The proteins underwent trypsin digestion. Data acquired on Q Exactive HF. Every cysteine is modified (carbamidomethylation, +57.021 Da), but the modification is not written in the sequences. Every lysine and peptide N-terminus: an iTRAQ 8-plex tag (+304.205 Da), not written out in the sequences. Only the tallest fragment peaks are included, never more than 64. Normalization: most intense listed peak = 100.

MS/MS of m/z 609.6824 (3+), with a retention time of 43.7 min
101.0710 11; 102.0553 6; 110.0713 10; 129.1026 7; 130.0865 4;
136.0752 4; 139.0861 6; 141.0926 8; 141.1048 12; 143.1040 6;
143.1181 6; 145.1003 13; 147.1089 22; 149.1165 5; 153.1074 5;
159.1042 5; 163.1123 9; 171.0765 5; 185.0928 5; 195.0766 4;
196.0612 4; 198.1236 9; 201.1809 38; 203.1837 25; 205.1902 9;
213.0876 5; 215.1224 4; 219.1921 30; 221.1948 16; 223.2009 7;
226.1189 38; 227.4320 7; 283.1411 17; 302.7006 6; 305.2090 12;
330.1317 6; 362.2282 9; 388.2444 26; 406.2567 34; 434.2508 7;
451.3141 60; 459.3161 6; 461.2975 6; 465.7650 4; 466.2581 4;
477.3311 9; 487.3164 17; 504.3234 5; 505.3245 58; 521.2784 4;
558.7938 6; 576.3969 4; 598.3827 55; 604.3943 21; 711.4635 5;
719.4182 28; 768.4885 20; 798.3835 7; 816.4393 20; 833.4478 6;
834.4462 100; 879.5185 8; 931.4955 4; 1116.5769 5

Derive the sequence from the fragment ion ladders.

Precursor: m/z 609.6824; charge: 3+; neutral mass: 1826.025 Da.

y ladder as read from the C-terminus, with water plus a proton (19.018) as the base:
y1 451.3141: +432.2963 = K(+304.21)
y2 598.3827: +147.0686 = F
y3 711.4635: +113.0808 = L/I
y4 768.4885: +57.0250 = G
The whole peptide (MH+) lies 1058.54 above the last y ion, matching a gap of unknown composition

b ions read from the N-terminal end; the starting point is a proton (1.007):
b1 406.2567: +405.2494 = T with the terminal +304.21
b2 505.3245: +99.0678 = V
b3 604.3943: +99.0698 = V
b4 719.4182: +115.0239 = D
b5 834.4462: +115.0280 = D
b6 931.4955: +97.0493 = P
b8 1116.5769: +185.0814 = maybe A + N, or G + Q; order not shown
Difference between MH+ less water and the last b ion: 692.45 = a gap of unknown composition

Given the precursor mass, the b ion at 931.4955 and the y ion at 768.4885 break bonds that are 128.06 apart: Q

The matched peptide reads TVVDDPQGLFK and has a calculated mass of 1826.040 Da. Note that the steps do not separate L from I.

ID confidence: 99%
Annotated peaks: 101.0710 (imm. Q); 198.1236 (PQ-28 internal); 226.1189 (PQ internal); 305.2090 (intact tag); 406.2567 (b1); 451.3141 (y1); 477.3311 (a2); 487.3164 (b2-18); 505.3245 (b2); 576.3969 (a3); 598.3827 (y2); 604.3943 (b3); 711.4635 (y3); 719.4182 (b4); 768.4885 (y4); 816.4393 (b5-18); 834.4462 (b5); 879.5185 (y5-17); 931.4955 (b6); 1116.5769 (b8)